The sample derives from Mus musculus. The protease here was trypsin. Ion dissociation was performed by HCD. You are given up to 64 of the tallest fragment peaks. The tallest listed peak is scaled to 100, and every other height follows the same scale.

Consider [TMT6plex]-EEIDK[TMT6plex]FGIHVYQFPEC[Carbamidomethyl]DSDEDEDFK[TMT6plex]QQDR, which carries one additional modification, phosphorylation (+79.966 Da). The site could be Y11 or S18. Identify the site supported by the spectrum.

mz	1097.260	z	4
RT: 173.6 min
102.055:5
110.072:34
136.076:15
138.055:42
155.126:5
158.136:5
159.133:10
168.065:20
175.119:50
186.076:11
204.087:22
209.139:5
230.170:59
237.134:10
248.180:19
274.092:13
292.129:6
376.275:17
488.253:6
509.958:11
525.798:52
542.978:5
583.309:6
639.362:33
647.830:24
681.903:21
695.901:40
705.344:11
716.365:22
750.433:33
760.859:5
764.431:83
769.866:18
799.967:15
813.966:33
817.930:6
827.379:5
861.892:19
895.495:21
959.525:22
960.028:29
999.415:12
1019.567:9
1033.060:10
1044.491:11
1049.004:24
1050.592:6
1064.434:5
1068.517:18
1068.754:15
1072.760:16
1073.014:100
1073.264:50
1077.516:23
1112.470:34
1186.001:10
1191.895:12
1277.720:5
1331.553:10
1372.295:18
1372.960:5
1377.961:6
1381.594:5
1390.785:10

Site = S18; peptide = [TMT6plex]-EEIDK[TMT6plex]FGIHVYQFPEC[Carbamidomethyl]DS[Phospho]DEDEDFK[TMT6plex]QQDR. The assignment to S18 agrees with b11^2+ at 895.495, b12^2+ at 959.525 and b13^2+ at 1033.060, while the assignment to Y11 does not.

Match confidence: very high, 99%
Identified fragments:
102.055,immonium E
110.072,immonium H
136.076,immonium Y
175.119,y1
209.139,internal HV-28
230.170,intact tag
237.134,internal HV
292.129,internal YQ
488.253,b2
509.958,b9^3+
525.798,y6^2+
542.978,b10^3+
583.309,y7^2+
639.362,b7^2+
647.830,y8^2+
695.901,b8^2+
705.344,y9^2+
716.365,b4
760.859,y10-18^2+
764.431,b9^2+
769.866,y10^2+
813.966,b10^2+
827.379,y11^2+
861.892,y12-98^2+
895.495,b11^2+
959.525,b12^2+
960.028,b12^2+ isotope
999.415,y21^3+
1033.060,b13^2+
1050.592,y6
1072.760,precursor-98^4+
1112.470,y16-98^2+
1186.001,y17-98^2+
1277.720,b7
1331.553,y19-98^2+
1390.785,b8